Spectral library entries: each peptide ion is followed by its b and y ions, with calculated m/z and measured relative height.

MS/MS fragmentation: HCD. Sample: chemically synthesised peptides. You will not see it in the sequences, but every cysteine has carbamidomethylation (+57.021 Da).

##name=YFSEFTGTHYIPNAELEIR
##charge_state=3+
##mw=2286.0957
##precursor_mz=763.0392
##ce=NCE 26
m/z	norm. int.	ion
175.119	17	y1
288.203	50	y2
311.139	227	b2
398.171	40	b3
417.246	17	y3
471.256	208	y8++
527.214	24	b4
527.798	10	y9++
530.330	41	y4
535.733	26	b9++
617.264	26	b10++
659.372	28	y5
673.806	14	b11++
677.859	40	y11++
728.383	10	y12++
730.409	39	y6
756.894	44	y13++
775.330	4	b6
807.418	102	y14++
814.873	2	b14++
844.452	44	y7
879.394	3	b15++
880.952	167	y15++
933.399	3	b8
941.505	531	y8
945.473	96	y16++
988.989	1000	y17++
1054.589	78	y9
1062.523	133	y18++
1070.458	26	b9
1217.652	56	y10
1233.521	35	b10
1346.605	61	b11
1354.711	19	y11
1512.781	5	y13

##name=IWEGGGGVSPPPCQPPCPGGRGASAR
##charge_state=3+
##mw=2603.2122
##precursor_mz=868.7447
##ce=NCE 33
m/z	norm. int.	ion
175.119	211	y1
300.171	111	b2
414.725	62	y9++
429.213	58	b3
461.247	41	y5
543.267	67	y11++
591.793	500	y12++
655.823	88	y13++
735.838	57	y14++
784.364	266	y15++
828.443	55	y9
832.891	1000	y16++
940.452	51	b10
1031.489	109	y21++
1180.039	59	b24++
1182.580	108	y12
1470.669	45	y14

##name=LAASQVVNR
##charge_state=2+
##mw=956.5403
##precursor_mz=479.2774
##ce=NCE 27
m/z	norm. int.	ion
175.119	31	y1
185.128	498	b2
256.166	115	b3
289.162	76	y2
308.182	30	y5++
343.198	42	b4
351.698	50	y6++
387.217	56	y7++
388.230	211	y3
422.735	26	y8++
471.256	27	b5
487.299	257	y4
570.325	20	b6
615.357	226	y5
702.389	507	y6
773.426	1000	y7
844.464	345	y8

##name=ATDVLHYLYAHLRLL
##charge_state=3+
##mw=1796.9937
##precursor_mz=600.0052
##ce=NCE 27
m/z	norm. int.	ion
132.102	107	y1
173.092	266	b2
245.186	40	y2
288.119	253	b3
326.219	228	y5++
361.737	91	y6++
387.187	145	b4
401.287	98	y3
443.269	119	y7++
499.811	74	y8++
500.271	45	b5
514.371	177	y4
581.343	292	y9++
637.330	58	b6
642.822	42	b11++
649.872	770	y10++
651.430	264	y5
706.414	729	y11++
722.467	194	y6
755.948	266	y12++
813.462	1000	y13++
863.986	235	y14++
885.531	159	y7
913.478	85	b8
998.615	91	y8
1076.541	60	b9
1147.578	72	b10
1161.678	117	y9

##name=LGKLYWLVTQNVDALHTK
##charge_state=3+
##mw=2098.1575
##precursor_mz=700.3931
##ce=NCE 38
m/z	norm. int.	ion
147.113	424	y1
171.113	175	b2
248.160	275	y2
299.208	227	b3
381.221	97	b6++
385.219	1000	y3
412.292	419	b4
487.297	63	b8++
498.303	347	y4
569.341	498	y5
575.355	326	b5
684.367	781	y6
761.434	818	b6
783.436	376	y7
874.519	677	b7
897.479	639	y8
973.587	138	b8
1025.537	108	y9
1126.585	291	y10
1225.654	76	y11
1338.738	77	y12

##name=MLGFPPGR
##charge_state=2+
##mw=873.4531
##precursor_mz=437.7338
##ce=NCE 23
m/z	norm. int.	ion
175.119	19	y1
213.627	55	y4++
245.132	413	b2
287.161	19	y5++
302.153	235	b3
329.193	27	y3
372.214	47	y7++
426.246	886	y4
449.222	122	b4
573.314	91	y5
630.336	1000	y6
743.420	129	y7

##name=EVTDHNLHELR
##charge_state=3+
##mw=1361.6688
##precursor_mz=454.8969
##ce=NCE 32
m/z	norm. int.	ion
175.119	956	y1
229.118	82	b2
277.656	240	y4++
288.203	682	y2
334.198	76	y5++
391.219	99	y6++
417.246	544	y3
459.749	1000	y7++
517.262	412	y8++
554.305	623	y4
567.786	843	y9++
617.320	84	y10++
667.389	394	y5
781.432	625	y6

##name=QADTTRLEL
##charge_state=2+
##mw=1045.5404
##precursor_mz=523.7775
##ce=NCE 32
m/z	norm. int.	ion
132.102	335	y1
200.103	122	b2
261.145	29	y2
315.130	25	b3
337.167	3	b6++
366.716	13	y6++
374.229	15	y3
393.709	10	b7++
416.178	7	b4
458.230	550	b8++
530.330	230	y4
631.377	536	y5
673.326	25	b6
732.425	561	y6
786.410	16	b7
847.452	1000	y7
915.453	23	b8
918.489	275	y8

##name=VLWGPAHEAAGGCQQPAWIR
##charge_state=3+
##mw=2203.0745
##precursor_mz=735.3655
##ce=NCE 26
m/z	norm. int.	ion
175.119	84	y1
213.160	179	b2
288.203	99	y2
321.690	153	y5++
399.239	34	b3
449.748	16	y7++
456.261	75	b4
474.282	93	y3
529.764	36	y8++
545.319	55	y4
558.274	10	y9++
586.785	16	y10++
642.372	1000	y5
653.803	18	b13++
717.833	60	b14++
770.431	215	y6
781.862	131	b15++
790.873	49	y14++
865.907	18	b17++
874.918	129	y16++
890.452	16	b8
898.489	133	y7
903.429	269	y17++
958.947	14	b18++
961.489	52	b9
996.468	650	y18++
1032.526	90	b10
1053.010	38	y19++
1058.520	32	y8
1089.548	44	b11
1146.569	58	b12
1172.563	44	y10
1243.600	14	y11
1306.600	44	b13
1314.637	15	y12
1434.658	15	b14
1562.717	18	b15

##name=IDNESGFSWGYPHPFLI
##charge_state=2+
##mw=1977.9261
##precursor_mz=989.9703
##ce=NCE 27
m/z	norm. int.	ion
229.118	142	b2
245.186	32	y2
343.161	252	b3
472.204	282	b4
489.307	361	y4
559.236	53	b5
616.257	51	b6
626.366	155	y5
723.419	1000	y6
763.326	177	b7
850.358	131	b8
875.915	43	y15++
886.482	336	y7
943.504	980	y8
1036.437	53	b9
1093.458	43	b10
1129.583	661	y9
1216.615	980	y10
1256.522	44	b11
1363.683	288	y11
1420.705	521	y12
1490.634	42	b13
1507.737	522	y13